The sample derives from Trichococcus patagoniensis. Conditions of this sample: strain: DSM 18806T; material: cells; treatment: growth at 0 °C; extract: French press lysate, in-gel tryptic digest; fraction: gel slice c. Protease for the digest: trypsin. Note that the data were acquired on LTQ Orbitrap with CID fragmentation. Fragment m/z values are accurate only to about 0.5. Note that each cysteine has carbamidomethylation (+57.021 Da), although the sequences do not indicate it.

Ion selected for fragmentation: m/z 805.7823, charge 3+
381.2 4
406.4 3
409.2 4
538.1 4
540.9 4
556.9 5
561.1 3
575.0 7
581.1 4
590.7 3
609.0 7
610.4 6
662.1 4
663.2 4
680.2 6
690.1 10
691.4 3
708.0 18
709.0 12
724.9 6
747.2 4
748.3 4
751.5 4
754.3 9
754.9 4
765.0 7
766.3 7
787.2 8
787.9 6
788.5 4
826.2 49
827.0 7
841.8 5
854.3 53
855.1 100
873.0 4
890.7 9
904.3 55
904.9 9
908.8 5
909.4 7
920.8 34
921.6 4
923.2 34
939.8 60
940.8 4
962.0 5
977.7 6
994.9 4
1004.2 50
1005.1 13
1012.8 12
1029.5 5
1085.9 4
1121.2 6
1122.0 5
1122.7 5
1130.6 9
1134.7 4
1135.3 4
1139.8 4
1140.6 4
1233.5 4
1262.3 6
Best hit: FGGFEAVGPILQGLNKPISDLSR
Probability correct: 90%
Modifications: none
Monoisotopic mass: 2414.2958 Da
Error: +12.1 ppm
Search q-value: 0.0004
Residues whose order the peaks leave open: F1-F4, P9-K16, I18-R23
Fragment assignments: 690.1 (y_6); 787.2 (y_7); 826.2 (y_15++); 854.3 (y_16++); 904.3 (y_17++); 939.8 (y_18++); 1004.2 (y_19++); 538.1 (b_5); 609.0 (b_6); 708.0 (b_7); 765.0 (b_8)